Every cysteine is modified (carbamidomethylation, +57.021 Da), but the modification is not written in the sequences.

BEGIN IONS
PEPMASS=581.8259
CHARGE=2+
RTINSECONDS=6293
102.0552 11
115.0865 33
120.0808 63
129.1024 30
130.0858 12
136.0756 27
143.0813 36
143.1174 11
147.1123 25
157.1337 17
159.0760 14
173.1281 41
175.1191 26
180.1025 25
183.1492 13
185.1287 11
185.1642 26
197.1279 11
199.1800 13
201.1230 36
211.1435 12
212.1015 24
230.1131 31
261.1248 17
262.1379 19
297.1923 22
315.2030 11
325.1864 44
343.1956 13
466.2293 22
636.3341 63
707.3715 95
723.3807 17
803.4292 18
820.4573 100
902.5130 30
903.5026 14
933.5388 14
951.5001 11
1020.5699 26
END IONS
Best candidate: AASILAGLGFDK
Confidence: 0.99
Modified residues: none
Elemental formula: C53H87N13O16
Theoretical neutral mass: 1161.6394 Da
Precursor mass error: -1.8 ppm
Measured neutral mass: 1161.637 Da
Ion assignments: 115.09 a2; 120.08 imm. F; 129.10 y1-H2O; 130.09 y1-NH3; 143.08 b2; 147.11 y1; 157.13 int. LA-CO; 159.08 int. AS; 173.13 int. SI-CO; 185.13 int. LA; 201.12 int. SI; 212.10 b3-H2O; 230.11 b3; 262.14 y2; 315.20 a4; 325.19 b4-H2O; 343.20 b4; 466.23 y4; 636.33 y6; 707.37 y7; 803.43 y8-NH3; 820.46 y8; 933.54 y9; 1020.57 y10

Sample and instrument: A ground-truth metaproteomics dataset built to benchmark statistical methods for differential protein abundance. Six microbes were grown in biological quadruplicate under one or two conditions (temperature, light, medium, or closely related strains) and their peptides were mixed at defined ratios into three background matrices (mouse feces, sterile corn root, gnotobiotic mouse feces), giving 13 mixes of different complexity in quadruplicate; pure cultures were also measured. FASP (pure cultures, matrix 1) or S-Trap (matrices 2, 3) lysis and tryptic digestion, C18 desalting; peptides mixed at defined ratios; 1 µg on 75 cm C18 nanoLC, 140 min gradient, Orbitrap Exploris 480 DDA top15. The proteins had been digested by trypsin. Tandem mass spectra were obtained on Orbitrap Exploris 480 by means of HCD fragmentation.